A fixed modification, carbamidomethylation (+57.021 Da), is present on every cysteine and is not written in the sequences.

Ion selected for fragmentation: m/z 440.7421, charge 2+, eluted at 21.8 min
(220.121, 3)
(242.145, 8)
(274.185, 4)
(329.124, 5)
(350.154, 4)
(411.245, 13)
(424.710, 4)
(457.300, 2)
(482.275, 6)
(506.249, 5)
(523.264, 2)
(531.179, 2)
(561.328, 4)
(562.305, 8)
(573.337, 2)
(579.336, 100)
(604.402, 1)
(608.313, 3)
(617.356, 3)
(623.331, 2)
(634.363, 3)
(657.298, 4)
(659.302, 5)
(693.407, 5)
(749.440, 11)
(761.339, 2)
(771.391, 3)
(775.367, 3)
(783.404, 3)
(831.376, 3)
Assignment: MGIPAHVR (90%)
Modifications: none; Calculated mass: 879.4749 Da; Matched intensity: 63%; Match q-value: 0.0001; Precursor neutral mass: 879.470 Da
Labelled peaks: 274.185 = y2; 411.245 = y3; 482.275 = y4; 562.305 = y5-NH3; 579.336 = y5; 749.440 = y7

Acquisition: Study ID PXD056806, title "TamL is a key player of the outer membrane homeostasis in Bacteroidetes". Organism(s): Flavobacterium johnsoniae. Experimental condition: medium: CYE medium. Enzymatic digestion was performed using trypsin. Instrument: timsTOF Pro.